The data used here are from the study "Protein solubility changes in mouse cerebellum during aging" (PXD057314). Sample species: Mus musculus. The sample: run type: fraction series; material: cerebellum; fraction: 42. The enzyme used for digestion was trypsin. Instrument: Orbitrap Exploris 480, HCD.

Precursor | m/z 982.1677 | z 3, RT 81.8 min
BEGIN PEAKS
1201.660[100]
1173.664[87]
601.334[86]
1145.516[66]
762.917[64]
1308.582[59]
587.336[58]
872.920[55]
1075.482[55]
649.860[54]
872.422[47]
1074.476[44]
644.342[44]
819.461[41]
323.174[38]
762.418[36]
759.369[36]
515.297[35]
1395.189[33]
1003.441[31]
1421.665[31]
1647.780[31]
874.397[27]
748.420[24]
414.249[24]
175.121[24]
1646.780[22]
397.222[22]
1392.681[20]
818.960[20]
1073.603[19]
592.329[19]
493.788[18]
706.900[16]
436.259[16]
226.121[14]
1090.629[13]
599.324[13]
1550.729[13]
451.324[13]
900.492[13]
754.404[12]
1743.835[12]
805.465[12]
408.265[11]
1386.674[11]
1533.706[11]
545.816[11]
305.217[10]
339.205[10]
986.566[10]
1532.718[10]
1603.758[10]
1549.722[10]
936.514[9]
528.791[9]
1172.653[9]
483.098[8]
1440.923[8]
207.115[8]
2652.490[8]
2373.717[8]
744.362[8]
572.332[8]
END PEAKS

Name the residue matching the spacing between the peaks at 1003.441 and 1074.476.
For a gap of 71.035, the match is alanine (A), with residue mass 71.037.

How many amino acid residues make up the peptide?
It has 24 residues.

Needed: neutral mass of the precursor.
The m/z less the proton mass (1.00728), all multiplied by 3, is 2943.481 Da.

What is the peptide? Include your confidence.
1) [+304.2071]-IRGPEESQPPQLYAAEDDETPAAR - secure

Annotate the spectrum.
| m/z | ion |
|---|---|
| 175.12 | y1 +R |
| 414.25 | y4 +PAA |
| 515.30 | y5 +T |
| 644.34 | y6 +E |
| 759.37 | y7 +D |
| 874.40 | y8 +D |
| 1003.44 | y9 +E |
| 1074.48 | y10 +A |
| 1145.52 | y11 +A |
| 1308.58 | y12 +Y |
| 1421.67 | y13 +L |
| 1549.72 | y14 +Q |
| 1646.78 | y15 +P |
| 1743.84 | y16 +P |
| 872.42 | y16²⁺ |
| 986.57 | b6 |
| 493.79 | b6²⁺ |
| 1073.60 | b7 +S |
| 1201.66 | b8 +Q |
| 601.33 | b8²⁺ |
| 649.86 | b9²⁺ +P |
| 762.42 | b11²⁺ +PQ |
| 818.96 | b12²⁺ +L |
| 900.49 | b13²⁺ +Y |
| 397.22 | y4-NH3 |
| 528.79 | b7-NH3²⁺ |
| 592.33 | b8-H2O²⁺ |
| 1173.66 | a8 |
| 226.12 | internal QP |
| 323.17 | internal QPP |
| 339.21 | internal PQL |
| 436.26 | internal PPQL |
| 599.32 | internal PPQLY |
| 305.22 | tag ion |
| 762.92 | b11²⁺ isotope |
| 872.92 | y16²⁺ isotope |
| 1075.48 | y10 isotope |
| 1550.73 | y14 isotope |
| 1647.78 | y15 isotope |

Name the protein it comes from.
Exosome complex component MTR3 (Exosc6, Q8BTW3), residues 8 to 31.

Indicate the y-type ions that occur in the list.
y1, y4, y5, y6, y7, y8, y9, y10, y11, y12, y13, y14, y15 and y16.

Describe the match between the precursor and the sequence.
A theoretical m/z of 982.1584 puts the error at +9.4 ppm.